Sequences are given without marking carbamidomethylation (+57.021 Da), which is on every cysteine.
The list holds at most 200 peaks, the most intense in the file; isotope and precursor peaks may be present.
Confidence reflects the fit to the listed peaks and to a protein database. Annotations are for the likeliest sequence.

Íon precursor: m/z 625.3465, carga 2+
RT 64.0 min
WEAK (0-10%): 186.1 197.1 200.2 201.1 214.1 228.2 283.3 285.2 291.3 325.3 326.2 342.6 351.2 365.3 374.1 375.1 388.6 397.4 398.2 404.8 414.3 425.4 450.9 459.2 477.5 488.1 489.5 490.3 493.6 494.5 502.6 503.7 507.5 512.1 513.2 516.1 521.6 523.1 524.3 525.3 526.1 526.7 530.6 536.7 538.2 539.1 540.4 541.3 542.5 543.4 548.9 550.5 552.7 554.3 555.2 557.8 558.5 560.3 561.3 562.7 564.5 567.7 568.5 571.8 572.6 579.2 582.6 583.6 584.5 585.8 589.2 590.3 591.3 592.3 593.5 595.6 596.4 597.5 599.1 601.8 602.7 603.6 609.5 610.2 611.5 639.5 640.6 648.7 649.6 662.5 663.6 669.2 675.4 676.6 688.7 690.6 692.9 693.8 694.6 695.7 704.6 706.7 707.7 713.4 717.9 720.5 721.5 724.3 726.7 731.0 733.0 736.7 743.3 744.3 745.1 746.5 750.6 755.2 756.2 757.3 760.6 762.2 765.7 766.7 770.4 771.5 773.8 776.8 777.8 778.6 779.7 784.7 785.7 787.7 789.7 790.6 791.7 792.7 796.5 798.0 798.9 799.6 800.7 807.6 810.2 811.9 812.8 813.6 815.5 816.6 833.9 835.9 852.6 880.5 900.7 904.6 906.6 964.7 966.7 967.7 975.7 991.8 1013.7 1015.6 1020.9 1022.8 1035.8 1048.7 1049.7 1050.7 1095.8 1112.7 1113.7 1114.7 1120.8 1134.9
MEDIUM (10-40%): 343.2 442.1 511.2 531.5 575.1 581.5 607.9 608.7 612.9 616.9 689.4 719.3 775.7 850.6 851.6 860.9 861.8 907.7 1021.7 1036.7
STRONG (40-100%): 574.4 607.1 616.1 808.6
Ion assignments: y3+ 397.4 | y4+ 525.3 | y7+ 808.6 | y8+ 907.7 | y9+ 1036.7 | b3+ 343.2 | b4+ 442.1 | b9+ 966.7 | b10+ 1095.8 | b3-H2O+ 325.3 | precursor-H2O++ 616.1 | b9+ isotope 967.7
Possible peptides:
1. NVEVPVSQLEK[Label:13C(6)15N(2)] (99%)
Elemental formula: C48[13C]6H92N12[15N]2O19; Mass error: -1.7 ppm; Measured neutral mass: 1248.678 Da; Order not shown by the fragments: N1-V2, P5-S7

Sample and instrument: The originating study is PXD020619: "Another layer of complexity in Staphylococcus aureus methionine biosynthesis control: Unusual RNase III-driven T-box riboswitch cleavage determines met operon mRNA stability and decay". The specimen is from Staphylococcus aureus subsp. aureus str. Newman. The proteins had been digested by trypsin. Fragmentation type: CID. Expect fragment mass errors of up to 0.5 m/z.